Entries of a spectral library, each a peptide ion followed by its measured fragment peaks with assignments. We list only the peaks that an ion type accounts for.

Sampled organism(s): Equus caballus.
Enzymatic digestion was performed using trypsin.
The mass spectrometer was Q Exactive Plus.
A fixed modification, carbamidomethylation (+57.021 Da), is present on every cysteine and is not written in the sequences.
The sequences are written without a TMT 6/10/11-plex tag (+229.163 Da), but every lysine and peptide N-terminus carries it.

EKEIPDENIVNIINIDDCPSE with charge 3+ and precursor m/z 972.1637
133.043 -- 14 = immonium C(cam)
148.060 -- 6 = y1
157.097 -- 20 = internal-PS-CO
167.081 -- 5 = internal-PS-H2O
185.092 -- 36 = internal-PS
200.139 -- 20 = internal-NI-CO
214.119 -- 9 = internal-VN
217.081 -- 6 = y2-H2O
228.134 -- 25 = internal-NI
230.170 -- 16 = cleaved tag
235.092 -- 32 = y2
258.089 -- 5 = internal-CP
314.135 -- 10 = y3-H2O
327.200 -- 8 = internal-NIV
332.144 -- 92 = y3
341.217 -- 6 = internal-NII
342.129 -- 2 = internal-PDE
343.159 -- 5 = internal-NID
359.211 -- 3 = b1
391.090 -- 6 = internal-DDC
423.258 -- 11 = b3++
455.259 -- 2 = internal-NIIN
456.169 -- 6 = internal-PDEN
458.187 -- 6 = internal-NIDD
474.162 -- 2 = y4-H2O
479.801 -- 17 = b4++
492.175 -- 13 = y4
585.840 -- 38 = b6++
641.361 -- 2 = b7-H2O++
650.363 -- 14 = b7++
698.871 -- 4 = b8-NH3++
707.383 -- 100 = b8++
754.918 -- 3 = b9-H2O++
763.926 -- 66 = b9++
804.948 -- 4 = b10-NH3++
813.460 -- 41 = b10++
845.513 -- 16 = b3
861.962 -- 6 = b11-NH3++
870.481 -- 77 = b11++
927.021 -- 31 = b12++
958.596 -- 21 = b4
983.565 -- 9 = b13++
1040.585 -- 8 = b14++
1739.948 -- 3 = b11
Confidence: very high, 99%